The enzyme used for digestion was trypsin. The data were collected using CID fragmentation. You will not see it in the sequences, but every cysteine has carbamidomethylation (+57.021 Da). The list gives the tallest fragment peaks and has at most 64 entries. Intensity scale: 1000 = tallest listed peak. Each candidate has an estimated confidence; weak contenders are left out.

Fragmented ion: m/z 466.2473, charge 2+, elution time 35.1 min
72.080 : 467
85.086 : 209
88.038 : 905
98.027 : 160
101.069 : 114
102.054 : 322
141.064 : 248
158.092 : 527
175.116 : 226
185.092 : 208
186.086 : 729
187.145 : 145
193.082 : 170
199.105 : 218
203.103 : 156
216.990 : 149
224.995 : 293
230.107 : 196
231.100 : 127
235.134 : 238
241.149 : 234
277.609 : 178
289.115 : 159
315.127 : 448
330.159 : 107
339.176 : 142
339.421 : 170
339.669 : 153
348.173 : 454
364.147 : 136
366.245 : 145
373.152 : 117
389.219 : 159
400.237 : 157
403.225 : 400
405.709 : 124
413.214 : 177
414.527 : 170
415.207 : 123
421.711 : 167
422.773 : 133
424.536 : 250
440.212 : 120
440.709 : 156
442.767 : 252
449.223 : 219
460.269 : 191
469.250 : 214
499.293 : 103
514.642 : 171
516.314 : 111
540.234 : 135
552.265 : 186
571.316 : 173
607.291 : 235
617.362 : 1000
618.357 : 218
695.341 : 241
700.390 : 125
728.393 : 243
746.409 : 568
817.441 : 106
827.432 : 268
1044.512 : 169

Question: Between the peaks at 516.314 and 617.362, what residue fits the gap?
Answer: The gap equals 101.048 and corresponds to threonine (T), which has a residue mass of 101.048.

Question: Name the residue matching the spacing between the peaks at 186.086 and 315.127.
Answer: The match is glutamate (E): gap 129.041, residue mass 129.043.

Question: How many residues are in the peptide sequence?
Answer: 8 residues.

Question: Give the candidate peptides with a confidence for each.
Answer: NAETLLDR
Match confidence: very high

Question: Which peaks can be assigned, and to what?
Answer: 88.04 = imm(D) | 102.05 = imm(E) | 158.09 = a2 | 175.12 = y1 | 186.09 = b2 | 315.13 = b3 | 403.23 = y3 | 499.29 = y4-NH3 | 516.31 = y4 | 617.36 = y5 | 728.39 = y6-H2O | 746.41 = y6 | 817.44 = y7